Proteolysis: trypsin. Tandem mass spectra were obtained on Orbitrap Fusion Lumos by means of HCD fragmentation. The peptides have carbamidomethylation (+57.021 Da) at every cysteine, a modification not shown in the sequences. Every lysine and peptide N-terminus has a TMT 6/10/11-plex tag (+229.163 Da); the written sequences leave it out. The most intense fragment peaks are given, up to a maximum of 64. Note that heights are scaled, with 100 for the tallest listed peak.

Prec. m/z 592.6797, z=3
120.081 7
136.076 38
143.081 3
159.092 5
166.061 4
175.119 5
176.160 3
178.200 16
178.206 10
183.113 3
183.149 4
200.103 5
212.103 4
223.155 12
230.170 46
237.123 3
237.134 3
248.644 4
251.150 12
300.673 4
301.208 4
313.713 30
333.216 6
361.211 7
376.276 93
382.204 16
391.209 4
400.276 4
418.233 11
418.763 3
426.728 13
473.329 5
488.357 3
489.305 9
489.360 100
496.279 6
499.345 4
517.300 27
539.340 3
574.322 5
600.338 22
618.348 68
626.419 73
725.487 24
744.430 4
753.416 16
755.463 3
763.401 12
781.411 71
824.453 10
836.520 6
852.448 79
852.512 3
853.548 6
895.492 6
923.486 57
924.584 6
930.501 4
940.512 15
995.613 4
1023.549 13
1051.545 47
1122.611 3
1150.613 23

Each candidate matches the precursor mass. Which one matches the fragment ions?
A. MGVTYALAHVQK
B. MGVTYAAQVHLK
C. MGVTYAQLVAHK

Pick B, MGVTYAAQVHLK. b and y ions matched in the spectrum: 9 for A, 17 for B and 9 for C.

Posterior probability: 99%
Assignments: 136.076 Y immonium | 143.081 internal-AA | 200.103 internal-AQ | 223.155 internal-HL-CO | 230.170 cleaved tag | 237.134 internal-VH | 251.150 internal-HL | 313.713 y3++ | 333.216 a1 | 361.211 b1 | 376.276 y1 | 418.233 b2 | 418.763 y5-NH3++ | 489.305 a3 | 489.360 y2 | 517.300 b3 | 600.338 b4-H2O | 618.348 b4 | 626.419 y3 | 725.487 y4 | 753.416 a5 | 763.401 b5-H2O | 781.411 b5 | 824.453 a6 | 836.520 y5-NH3 | 852.448 b6 | 853.548 y5 | 895.492 a7 | 923.486 b7 | 924.584 y6 | 995.613 y7 | 1023.549 a8 | 1051.545 b8 | 1122.611 a9 | 1150.613 b9